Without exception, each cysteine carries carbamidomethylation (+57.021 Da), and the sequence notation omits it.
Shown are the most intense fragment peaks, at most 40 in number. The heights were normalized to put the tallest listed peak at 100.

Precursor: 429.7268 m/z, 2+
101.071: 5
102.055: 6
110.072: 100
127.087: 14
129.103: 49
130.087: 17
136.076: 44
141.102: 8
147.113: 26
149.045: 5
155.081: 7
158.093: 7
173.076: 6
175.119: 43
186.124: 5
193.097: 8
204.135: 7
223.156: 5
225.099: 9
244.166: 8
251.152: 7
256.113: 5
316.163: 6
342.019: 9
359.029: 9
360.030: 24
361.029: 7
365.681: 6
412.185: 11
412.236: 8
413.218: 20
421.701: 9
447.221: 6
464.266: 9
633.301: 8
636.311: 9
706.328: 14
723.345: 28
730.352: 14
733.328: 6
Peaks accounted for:
  147.11 y_1 +K
  204.14 y_2 +G
  447.22 y_5 +GEG
  633.30 y_6 +W
  730.35 y_7 +P
  365.68 y_7(2+)
  412.24 b_3 +KPW
  129.10 y_1-H2O
  130.09 y_1-NH3
  186.12 y_2-H2O
  102.06 immonium E
Top candidate: KPWGEGGK
P(correct): 99%
Modifications: none
Formula: C39H59N11O11
Intensity explained: 26%
Bond coverage: 5 of 7
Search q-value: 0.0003
Protein: DICER-2 (Dicer-2, D7UT11)
Residues: 57-64

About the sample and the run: Organism of origin: Bombyx mori. Sample conditions: material: whole animal; time: pupa, day 3 post-pupation; stage: pupa. Proteolysis: trypsin. MS2 spectra: HCD, acquired on Orbitrap Exploris 480.